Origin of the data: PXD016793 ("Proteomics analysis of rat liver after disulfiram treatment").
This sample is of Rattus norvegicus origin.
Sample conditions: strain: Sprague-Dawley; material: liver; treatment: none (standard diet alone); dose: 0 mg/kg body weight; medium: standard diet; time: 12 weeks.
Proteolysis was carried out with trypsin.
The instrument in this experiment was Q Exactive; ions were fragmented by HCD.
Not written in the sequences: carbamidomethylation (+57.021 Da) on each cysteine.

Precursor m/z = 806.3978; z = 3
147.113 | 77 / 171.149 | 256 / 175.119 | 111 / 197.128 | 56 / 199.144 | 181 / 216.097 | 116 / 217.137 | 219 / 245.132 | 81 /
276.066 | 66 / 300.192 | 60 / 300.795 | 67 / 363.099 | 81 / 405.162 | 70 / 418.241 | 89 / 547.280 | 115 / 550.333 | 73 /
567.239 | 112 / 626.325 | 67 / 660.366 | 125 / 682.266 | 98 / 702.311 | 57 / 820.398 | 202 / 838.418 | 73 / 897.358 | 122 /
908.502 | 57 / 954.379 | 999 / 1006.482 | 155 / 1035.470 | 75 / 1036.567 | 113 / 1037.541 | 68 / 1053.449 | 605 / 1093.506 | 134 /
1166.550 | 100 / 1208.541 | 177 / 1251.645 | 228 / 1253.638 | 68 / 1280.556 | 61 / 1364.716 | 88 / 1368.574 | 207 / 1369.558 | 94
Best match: VVTIHPGGFQTNIVGSQDSW[Dioxidation]DK - 85%
Formula: C106H161N29O36
Error: +2.3 ppm
Intensity explained: 56%
Backbone bonds with an ion: 12 of 21
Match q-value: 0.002
From protein: Estradiol 17-beta-dehydrogenase 2 (Hsd17b2, Q62730)
Residues: 258-279
Species: Rattus norvegicus
Order not fixed by the main ion series: I4-H5, P6-F9, T11-N12, S16-Q17, S19-D21
Annotated peaks: y1 = 147.113, a2 = 171.149, b2 = 199.144, TN internal = 216.097, b3 = 300.192, b5 = 550.333, y4 = 567.239, b12++ = 626.325, y5 = 682.266, y7 = 897.358, b9 = 908.502, y8 = 954.379, b10 = 1036.567, y9 = 1053.449, b12 = 1251.645, b13 = 1364.716